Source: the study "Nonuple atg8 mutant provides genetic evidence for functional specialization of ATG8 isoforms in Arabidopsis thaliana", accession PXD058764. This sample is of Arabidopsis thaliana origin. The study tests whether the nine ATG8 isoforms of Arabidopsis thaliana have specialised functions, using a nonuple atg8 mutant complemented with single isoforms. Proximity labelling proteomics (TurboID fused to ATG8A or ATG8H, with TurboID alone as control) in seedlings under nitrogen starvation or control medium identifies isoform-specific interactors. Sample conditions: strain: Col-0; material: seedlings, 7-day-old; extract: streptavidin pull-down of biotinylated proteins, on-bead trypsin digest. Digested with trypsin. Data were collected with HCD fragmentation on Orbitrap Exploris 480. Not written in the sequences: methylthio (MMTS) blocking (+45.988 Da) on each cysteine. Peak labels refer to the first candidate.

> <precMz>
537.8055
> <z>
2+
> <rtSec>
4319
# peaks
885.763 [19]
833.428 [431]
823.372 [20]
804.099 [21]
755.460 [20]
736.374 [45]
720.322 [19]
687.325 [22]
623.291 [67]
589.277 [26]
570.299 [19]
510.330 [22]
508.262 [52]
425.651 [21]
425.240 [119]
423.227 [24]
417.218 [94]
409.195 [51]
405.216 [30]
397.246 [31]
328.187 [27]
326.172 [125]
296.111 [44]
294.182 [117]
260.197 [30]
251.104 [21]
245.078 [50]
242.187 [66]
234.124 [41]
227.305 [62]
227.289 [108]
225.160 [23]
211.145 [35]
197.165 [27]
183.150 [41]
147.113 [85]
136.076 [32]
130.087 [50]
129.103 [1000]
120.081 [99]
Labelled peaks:
y1+: 147.113
y2+: 296.111
y3+: 409.195
y4+: 508.262
y5+: 623.291
y6+: 736.374
y7+: 833.428
y7++: 417.218
b2+: 242.187
y1-H2O+: 129.103
y1-NH3+: 130.087
b2-NH3+: 225.160
int. PID: 326.172
int. IDV: 328.187
int. PIDV: 425.240
int. PIDVLC: 687.325
Peptide: LKPIDVLCK (99%)
PTMs: only the fixed ones; Elemental formula: C48H87N11O12S2; Matched intensity: 71%; Neutral mass: 1073.596 Da; Order taken from the database: L1-K2